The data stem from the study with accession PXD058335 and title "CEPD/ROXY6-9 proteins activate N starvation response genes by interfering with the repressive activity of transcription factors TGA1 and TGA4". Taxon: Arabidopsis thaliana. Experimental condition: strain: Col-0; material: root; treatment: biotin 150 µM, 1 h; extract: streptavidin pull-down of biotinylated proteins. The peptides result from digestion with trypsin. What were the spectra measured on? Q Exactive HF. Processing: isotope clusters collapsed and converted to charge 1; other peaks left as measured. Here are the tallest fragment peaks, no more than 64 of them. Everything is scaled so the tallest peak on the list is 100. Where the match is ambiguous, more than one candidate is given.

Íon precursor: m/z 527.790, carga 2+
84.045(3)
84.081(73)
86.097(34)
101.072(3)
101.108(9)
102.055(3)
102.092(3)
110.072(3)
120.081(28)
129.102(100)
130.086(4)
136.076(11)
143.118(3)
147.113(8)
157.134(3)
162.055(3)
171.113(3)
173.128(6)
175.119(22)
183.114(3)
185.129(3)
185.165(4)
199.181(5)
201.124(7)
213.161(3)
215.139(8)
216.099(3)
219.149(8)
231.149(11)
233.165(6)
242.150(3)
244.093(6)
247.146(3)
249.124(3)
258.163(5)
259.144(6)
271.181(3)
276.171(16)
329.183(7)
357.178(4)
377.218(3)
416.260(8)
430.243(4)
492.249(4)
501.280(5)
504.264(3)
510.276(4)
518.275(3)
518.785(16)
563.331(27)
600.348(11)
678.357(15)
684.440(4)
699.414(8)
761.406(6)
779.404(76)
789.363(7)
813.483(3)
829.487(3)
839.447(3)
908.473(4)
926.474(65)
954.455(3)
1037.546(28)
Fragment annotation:
779.404,y7
84.081,Imm-K-NH3
926.474,y8
120.081,Imm-F
563.331,y5
175.119,y1
518.785,prec-H2O^2
276.171,b2
678.357,y6
101.108,a1
416.260,y4
259.144,b2-NH3
258.163,b2-H2O
492.249,b4
377.218,b3
171.113,internal AV
242.150,internal AAV
249.124,internal FT
143.118,internal AV-CO
Assignment: KFTDFAAVR - 0.99
PTMs: none | Elemental formula: C49H75N13O13 | Calculated mass: 1053.5607 Da | Intensity explained: 51% | Measured neutral mass: 1053.565 Da | Residues whose order the peaks leave open: A6-V8